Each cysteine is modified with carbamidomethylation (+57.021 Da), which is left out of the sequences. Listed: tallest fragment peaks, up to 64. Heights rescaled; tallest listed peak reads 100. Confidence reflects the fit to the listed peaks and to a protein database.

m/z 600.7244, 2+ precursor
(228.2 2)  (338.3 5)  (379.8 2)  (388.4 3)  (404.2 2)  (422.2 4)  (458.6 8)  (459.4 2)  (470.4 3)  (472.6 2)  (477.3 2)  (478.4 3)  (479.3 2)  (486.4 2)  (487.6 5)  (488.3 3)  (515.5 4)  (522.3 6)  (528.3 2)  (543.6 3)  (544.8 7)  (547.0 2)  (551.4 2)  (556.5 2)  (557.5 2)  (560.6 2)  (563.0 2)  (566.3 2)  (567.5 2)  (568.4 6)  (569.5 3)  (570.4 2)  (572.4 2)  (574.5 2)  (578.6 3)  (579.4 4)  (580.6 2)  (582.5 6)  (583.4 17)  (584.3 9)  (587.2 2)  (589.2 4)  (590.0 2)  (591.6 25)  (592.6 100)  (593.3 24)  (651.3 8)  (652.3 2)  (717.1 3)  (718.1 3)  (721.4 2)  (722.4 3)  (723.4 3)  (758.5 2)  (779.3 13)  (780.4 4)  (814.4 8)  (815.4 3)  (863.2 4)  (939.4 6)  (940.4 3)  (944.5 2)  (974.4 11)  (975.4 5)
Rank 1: CTCPNDDYR
Reliability: 0.95
Mass error: +0.6 ppm
Explained intensity: 43%
Bond coverage: 3 of 8
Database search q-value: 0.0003
Order not fixed by the main ion series: C1-T2, P4-D7, Y8-R9
Fragment assignments:
- y2, 338.3
- y6, 779.3
- y7, 939.4
- b3, 422.2
- b7, 863.2
- b3-H2O, 404.2
- p-H2O²⁺, 591.6
- p-NH3²⁺, 592.6
- y6 M+1, 780.4
- y7 M+1, 940.4

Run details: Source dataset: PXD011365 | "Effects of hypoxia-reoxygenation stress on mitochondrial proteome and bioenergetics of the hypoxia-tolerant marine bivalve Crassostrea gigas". Biological source: Magallana gigas. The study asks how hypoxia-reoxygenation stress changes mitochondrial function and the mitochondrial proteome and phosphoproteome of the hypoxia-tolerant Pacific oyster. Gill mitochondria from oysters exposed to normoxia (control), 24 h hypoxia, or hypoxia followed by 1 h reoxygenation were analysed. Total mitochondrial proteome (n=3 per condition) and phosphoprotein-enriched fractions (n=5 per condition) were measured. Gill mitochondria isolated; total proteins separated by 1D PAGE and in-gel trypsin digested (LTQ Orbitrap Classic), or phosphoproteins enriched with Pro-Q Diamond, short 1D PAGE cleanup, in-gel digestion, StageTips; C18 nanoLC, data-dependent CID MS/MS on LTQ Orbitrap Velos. Recorded for this sample: material: gill mitochondria; extract: phosphoprotein-enriched mitochondrial proteins. Peptides were produced with trypsin as the protease. Fragment masses are of low resolution, good to about 0.5 m/z.